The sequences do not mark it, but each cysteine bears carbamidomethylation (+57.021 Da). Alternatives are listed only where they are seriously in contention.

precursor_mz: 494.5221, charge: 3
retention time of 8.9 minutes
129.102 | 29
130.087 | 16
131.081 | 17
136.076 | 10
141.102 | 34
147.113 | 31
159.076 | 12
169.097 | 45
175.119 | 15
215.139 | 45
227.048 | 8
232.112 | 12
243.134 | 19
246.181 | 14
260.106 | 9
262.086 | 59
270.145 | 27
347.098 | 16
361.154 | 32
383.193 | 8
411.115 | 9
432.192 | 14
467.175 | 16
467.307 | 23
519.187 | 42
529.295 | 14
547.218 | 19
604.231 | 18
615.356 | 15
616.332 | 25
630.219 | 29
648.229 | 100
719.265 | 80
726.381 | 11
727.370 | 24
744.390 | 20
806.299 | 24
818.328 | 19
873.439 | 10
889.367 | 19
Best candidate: TCVADESAEN[-17.0265]CDK [0.75]; anything else [0.25]
Observed mass: 1480.544 Da
Peak identities: 648.23: y5, 719.27: y6, 262.09: b2, 519.19: y4, 361.15: b3, 147.11: y1, 630.22: y5-H2O, 129.10: y1-H2O, 806.30: y7, 547.22: b5, 131.08: internal SA-CO, 130.09: y1-NH3, 432.19: b4, 159.08: internal SA, 232.11: internal CV-CO, 260.11: internal CV

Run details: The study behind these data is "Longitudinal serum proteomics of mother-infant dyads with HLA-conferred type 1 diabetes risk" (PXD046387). This sample is of Homo sapiens origin. Serum proteomes were profiled longitudinally in mother-infant dyads with HLA-conferred type 1 diabetes susceptibility, where infants were weaned to extensively hydrolyzed or regular infant formula. Maternal samples were taken in pregnancy, at delivery and postpartum, and infant samples from cord blood onward, to study feeding effects, dyad correlations and perinatal and age-related changes. Conditions of this sample: material: cord blood serum; clinical group: HLA-conferred type 1 diabetes risk; time: birth. Protein digestion was performed with trypsin. Instrument used: Q Exactive HF. Fragmentation used: HCD.